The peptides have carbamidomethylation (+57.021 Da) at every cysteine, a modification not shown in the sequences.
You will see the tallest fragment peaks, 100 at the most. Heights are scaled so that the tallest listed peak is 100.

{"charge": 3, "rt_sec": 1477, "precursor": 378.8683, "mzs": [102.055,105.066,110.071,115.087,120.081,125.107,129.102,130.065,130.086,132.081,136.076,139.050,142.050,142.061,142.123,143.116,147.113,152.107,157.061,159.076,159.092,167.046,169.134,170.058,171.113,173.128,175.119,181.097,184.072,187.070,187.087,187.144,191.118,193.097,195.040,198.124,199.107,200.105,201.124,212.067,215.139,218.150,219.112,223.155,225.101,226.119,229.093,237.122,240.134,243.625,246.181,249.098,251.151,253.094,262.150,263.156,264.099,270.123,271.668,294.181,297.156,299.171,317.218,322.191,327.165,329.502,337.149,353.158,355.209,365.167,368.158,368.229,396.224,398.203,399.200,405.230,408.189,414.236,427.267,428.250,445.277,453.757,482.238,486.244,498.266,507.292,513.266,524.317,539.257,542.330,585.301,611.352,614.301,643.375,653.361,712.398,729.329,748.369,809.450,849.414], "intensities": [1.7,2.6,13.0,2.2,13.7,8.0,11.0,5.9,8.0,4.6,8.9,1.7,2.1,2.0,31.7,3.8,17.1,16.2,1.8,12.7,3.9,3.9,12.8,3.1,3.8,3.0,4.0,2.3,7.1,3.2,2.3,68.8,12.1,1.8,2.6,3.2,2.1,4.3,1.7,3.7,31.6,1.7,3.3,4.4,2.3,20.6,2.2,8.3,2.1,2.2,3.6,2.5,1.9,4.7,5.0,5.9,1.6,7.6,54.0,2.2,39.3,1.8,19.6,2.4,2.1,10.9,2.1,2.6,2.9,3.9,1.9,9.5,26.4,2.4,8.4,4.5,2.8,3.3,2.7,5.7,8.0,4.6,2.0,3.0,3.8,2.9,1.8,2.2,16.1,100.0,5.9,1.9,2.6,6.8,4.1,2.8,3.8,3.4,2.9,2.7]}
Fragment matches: 110.071: immonium H | 129.102: y1-H2O | 130.086: y1-NH3 | 147.113: y1 | 200.105: y3++ | 212.067: b2-NH3 | 229.093: b2 | 396.224: y7-H2O++ | 399.200: y3 | 405.230: y7++ | 453.757: y8++ | 498.266: y4 | 611.352: y5 | 712.398: y6 | 809.450: y7
Call: NNPPTIVHDK
How sure: highly likely
PTMs: none | Calculated monoisotopic mass: 1133.5829 Da | Precursor error: +0.1 ppm | Matched intensity: 14% | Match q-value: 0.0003 | Order taken from the database: H8-D9

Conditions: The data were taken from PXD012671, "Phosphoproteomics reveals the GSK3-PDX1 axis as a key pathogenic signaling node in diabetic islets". Species in the dataset: Homo sapiens and Mus musculus. Sample conditions: material: pancreatic islets. Protein digestion was performed with trypsin. Spectra were recorded on Q Exactive using HCD fragmentation.